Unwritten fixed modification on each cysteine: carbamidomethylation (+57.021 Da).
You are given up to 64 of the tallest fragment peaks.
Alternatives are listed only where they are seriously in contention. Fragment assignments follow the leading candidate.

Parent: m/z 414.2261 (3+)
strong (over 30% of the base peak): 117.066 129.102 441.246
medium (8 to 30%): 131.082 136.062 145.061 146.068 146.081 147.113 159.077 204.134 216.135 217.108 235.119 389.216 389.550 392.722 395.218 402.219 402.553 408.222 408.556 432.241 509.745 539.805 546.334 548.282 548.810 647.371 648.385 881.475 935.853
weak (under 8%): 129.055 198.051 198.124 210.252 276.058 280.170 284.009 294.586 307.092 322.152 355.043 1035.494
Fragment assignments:
  147.113 y1 +K
  204.134 y2 +G
  546.334 y5 +DKV
  647.371 y6 +T
  392.722 y7^2+ +H
  881.475 y8 +P
  441.246 y8^2+
  548.810 y10^2+ +SK
  395.218 y11^3+ +S
  145.061 b2 +GS
  129.102 y1-H2O
  432.241 y8-H2O^2+
  539.805 y10-H2O^2+
  117.066 a2
  408.222 parent-H2O^3+
  408.556 parent-NH3^3+
Interpretation: GSSKPHTDKVGK
Probability: 99%
Not ruled out: none found
Modifications: none
Molecular formula: C52H89N17O18
Error: -0.5 ppm
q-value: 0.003
From protein: Large ribosomal subunit protein uL11 (rplK, Q2SU15)
Organism: Burkholderia thailandensis
Order not fixed by the main ion series: S3-K4, D8-V10

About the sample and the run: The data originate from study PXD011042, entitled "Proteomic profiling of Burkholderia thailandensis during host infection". The study's record names Homo sapiens and Burkholderia thailandensis. Experimental condition: extract: total lysate (input); fraction: gel band 10. Cleavage enzyme: trypsin. The data come from Q Exactive.